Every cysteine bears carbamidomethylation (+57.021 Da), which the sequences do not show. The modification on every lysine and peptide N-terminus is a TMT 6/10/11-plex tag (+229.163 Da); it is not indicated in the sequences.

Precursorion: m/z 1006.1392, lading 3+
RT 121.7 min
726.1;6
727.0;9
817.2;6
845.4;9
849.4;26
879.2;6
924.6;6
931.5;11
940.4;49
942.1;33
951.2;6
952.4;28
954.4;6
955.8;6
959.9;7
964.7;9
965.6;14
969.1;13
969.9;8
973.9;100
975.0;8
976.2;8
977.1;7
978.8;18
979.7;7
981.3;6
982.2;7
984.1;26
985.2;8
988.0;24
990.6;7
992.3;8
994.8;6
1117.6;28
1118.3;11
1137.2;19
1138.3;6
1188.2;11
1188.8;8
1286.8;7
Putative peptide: LQVTSSPNCTDM(ox)SNVCQPTEFISR [90%]
Calculated mass: 3015.3939 Da | Share of listed intensity explained: 26% | Bonds covered: 4 of 23 | Organism: Homo sapiens | Neutral mass: 3015.396 Da
Matched peaks: b15++ (940.4), b7 (942.1), y7 (849.4), y9 (1137.2), b15-H2O++ (931.5), b6 (845.4), y9 M+1 (1138.3)

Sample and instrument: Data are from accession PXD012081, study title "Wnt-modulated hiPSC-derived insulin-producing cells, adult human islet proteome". The sample was sourced from Homo sapiens. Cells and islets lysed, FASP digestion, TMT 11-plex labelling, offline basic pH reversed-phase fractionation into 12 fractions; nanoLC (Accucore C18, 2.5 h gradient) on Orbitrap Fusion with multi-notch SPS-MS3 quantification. The sample: run type: fraction series; material: hiPSC-derived pancreatic endocrine cells and adult pancreatic islets (mixed in TMT pool); extract: basic pH reversed-phase peptide fraction. For digestion, trypsin was used. Precursors were fragmented using CID; instrument: Orbitrap Fusion. Fragments were measured at unit resolution, so match them within 0.5 m/z.